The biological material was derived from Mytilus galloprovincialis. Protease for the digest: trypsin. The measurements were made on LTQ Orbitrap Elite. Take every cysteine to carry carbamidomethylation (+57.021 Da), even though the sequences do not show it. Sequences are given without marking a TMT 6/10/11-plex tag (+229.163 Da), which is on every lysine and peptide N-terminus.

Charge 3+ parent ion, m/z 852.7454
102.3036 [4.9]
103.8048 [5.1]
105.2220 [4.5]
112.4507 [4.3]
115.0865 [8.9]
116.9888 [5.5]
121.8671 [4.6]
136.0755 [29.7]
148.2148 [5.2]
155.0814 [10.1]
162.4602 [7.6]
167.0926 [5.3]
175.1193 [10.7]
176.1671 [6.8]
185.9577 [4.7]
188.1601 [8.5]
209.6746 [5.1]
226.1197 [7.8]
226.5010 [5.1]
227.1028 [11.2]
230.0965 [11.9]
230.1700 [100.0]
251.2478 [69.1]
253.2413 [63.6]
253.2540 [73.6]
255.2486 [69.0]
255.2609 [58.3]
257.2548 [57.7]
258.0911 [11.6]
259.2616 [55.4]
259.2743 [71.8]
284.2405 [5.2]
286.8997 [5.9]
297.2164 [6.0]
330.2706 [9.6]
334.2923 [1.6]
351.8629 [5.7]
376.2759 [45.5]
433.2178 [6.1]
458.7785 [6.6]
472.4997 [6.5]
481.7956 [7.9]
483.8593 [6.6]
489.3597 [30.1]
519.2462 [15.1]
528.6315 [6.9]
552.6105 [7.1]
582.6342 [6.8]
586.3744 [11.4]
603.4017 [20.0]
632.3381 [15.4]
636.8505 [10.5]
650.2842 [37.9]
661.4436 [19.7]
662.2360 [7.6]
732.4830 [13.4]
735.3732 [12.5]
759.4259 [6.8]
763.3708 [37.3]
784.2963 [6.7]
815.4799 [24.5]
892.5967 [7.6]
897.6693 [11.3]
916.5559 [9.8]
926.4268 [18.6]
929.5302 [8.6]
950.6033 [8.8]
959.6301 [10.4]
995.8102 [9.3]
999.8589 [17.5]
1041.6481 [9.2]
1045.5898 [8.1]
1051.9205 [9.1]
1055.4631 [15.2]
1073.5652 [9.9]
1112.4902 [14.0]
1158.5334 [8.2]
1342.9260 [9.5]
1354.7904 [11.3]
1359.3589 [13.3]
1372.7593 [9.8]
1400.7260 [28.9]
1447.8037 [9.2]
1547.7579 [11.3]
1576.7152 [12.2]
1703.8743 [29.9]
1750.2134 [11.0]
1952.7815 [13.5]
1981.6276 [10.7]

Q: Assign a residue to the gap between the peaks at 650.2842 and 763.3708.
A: The match is leucine or isoleucine (L/I): gap 113.0866, residue mass 113.0841.

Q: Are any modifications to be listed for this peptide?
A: None.

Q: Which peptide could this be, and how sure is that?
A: CEMLYEGPQDDPCATAIK, 99%

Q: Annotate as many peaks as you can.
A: imm Y at 136.0755; tag ion at 230.1700; y1 at 376.2759; y2 at 489.3597; b2 at 519.2462; b3 at 650.2842; y4 at 661.4436; y5 at 732.4830; a4 at 735.3732; b4 at 763.3708; b5 at 926.4268; b6 at 1055.4631; b7 at 1112.4902

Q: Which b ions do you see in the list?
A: b2, b3, b4, b5, b6 and b7.